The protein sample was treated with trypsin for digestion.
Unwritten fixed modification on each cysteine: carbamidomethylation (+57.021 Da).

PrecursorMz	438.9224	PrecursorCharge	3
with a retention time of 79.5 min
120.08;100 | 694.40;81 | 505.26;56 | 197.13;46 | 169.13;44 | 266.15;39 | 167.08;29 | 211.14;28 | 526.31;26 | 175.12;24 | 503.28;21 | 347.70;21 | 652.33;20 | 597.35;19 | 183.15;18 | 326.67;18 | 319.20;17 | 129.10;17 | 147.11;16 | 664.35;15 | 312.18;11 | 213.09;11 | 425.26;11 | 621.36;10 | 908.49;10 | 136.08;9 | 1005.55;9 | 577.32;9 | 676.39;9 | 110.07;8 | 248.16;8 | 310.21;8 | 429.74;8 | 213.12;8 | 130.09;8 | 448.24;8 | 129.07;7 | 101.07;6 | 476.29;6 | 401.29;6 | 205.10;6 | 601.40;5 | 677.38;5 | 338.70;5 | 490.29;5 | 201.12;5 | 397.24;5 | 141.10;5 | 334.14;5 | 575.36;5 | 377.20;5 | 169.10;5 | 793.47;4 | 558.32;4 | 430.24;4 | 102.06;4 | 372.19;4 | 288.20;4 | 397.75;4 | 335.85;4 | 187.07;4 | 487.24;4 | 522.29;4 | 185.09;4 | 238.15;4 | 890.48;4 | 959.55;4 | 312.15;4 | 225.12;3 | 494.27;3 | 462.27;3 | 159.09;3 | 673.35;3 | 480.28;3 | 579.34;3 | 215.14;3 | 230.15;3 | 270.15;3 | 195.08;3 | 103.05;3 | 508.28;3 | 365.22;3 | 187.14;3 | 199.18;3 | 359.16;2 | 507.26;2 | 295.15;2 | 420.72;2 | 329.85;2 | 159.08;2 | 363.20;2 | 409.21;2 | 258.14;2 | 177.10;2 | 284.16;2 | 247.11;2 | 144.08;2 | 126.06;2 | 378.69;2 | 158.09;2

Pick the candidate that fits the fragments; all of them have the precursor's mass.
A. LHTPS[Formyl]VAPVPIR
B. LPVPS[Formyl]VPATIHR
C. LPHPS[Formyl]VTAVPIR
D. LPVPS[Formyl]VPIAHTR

Answer: B
Count of matched b and y ions: 2 for A, 16 for B, 3 for C and 13 for D.

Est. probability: 90%
Annotated peaks:
ion	m/z
y1 +R	175.12
y2 +H	312.18
y3 +I	425.26
y4 +T	526.31
y5 +A	597.35
y6 +P	694.40
y6^2	347.70
y7 +V	793.47
y7^2	397.24
y8 +S[Formyl]	908.49
y9 +P	1005.55
y9^2	503.28
y9^3	335.85
b2 +LP	211.14
b3 +V	310.21
b5 +PS[Formyl]	522.29
b6 +V	621.36
y1-17	158.09
y2-17	295.15
y5-18	579.34
y6-18	676.39
y6-18^2	338.70
y9-18^2	494.27
a2	183.15
internal PAT	270.15
internal PVPS[Formyl]	409.21
internal PVPS[Formyl]V	508.28
immonium H	110.07